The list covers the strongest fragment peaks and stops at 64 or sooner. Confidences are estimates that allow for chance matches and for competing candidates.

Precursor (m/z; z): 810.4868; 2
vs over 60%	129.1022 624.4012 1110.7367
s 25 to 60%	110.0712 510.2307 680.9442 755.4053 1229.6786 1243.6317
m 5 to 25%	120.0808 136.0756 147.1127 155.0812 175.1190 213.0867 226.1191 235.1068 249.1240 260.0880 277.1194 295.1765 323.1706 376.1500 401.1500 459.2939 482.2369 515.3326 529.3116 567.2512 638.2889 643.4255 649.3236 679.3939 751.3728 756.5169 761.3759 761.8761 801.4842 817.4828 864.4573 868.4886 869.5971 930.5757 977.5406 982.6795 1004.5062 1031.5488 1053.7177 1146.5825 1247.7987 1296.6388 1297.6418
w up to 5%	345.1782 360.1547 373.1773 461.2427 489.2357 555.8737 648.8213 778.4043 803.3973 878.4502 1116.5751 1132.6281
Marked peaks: y1 (175.1190), y4 (515.3326), y5 (643.4255), y6 (756.5169), y7 (869.5971), y8 (982.6795), y9 (1053.7177), y10 (1110.7367), y10++ (555.8737), y11 (1247.7987), y11++ (624.4012), y12++ (680.9442), b3 (260.0880), b5 (510.2307), b6 (567.2512), b7 (638.2889), b8 (751.3728), b9 (864.4573), b10 (977.5406), a5 (482.2369), prec-H2O++ (801.4842), immonium H (110.0712)
Top hit: SGDIHGALLLKNLLR (0.99)
Bond coverage: 10 of 14; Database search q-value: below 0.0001; Residues whose order the peaks leave open: S1-D3, N12-L14
Probably co-isolated: EFTPDYLPESPIGR [z=2] - b2 (277.1194), y5 (529.3116), y7 (755.4053), y8 (868.4886), y9 (1031.5488), y10 (1146.5825), y11 (1243.6317)

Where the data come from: Sample: Akkermansia muciniphila ATCC BAA-835. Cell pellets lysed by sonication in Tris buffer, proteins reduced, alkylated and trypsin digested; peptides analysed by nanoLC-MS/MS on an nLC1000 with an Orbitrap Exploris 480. Experimental condition: strain: MucT (ATCC BAA-835); material: cells; medium: basal medium; treatment: vehicle control; time: 21 h. Enzyme: trypsin. The peptide ions were fragmented by HCD; the mass spectrometer was Orbitrap Exploris 480.